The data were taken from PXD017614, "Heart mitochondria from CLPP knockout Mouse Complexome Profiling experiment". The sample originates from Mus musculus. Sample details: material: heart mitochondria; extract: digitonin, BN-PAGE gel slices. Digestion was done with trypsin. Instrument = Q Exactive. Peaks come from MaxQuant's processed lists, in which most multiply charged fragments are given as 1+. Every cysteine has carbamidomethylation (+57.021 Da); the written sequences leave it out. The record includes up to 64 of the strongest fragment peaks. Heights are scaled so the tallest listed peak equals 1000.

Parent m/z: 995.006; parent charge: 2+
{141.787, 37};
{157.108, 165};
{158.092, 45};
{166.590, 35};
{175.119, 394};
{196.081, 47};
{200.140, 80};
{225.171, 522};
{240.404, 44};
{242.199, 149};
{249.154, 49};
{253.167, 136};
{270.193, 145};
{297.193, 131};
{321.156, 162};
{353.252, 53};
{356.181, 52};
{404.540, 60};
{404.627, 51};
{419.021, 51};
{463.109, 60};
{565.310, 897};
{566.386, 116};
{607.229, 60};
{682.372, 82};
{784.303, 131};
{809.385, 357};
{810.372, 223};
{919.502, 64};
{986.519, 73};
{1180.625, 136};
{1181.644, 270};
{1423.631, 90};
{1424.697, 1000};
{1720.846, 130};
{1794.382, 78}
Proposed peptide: RLPAKPEVSSDEDVQYR
Assignment confidence: 0.90
Lower-ranked matches: none
PTMs: none; Theoretical neutral mass: 1987.9963 Da; Share of listed intensity explained: 65%; Backbone bonds with an ion: 5 of 16; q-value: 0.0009; Specificity: one end was not made by the enzyme; Order not fixed by the main ion series: R1-L2, P3-K5, P6-D11, E12-D13, V14-Y16
Peak identities:
mz,ion
157.108,y1-H2O
158.092,y1-NH3
175.119,y1
200.140,internal-AK
242.199,a2
253.167,b2-NH3
270.193,b2
297.193,internal-PAK
321.156,y2-NH3
565.310,y4
566.386,b5
809.385,y6
1180.625,b11
1423.631,y12
1424.697,b13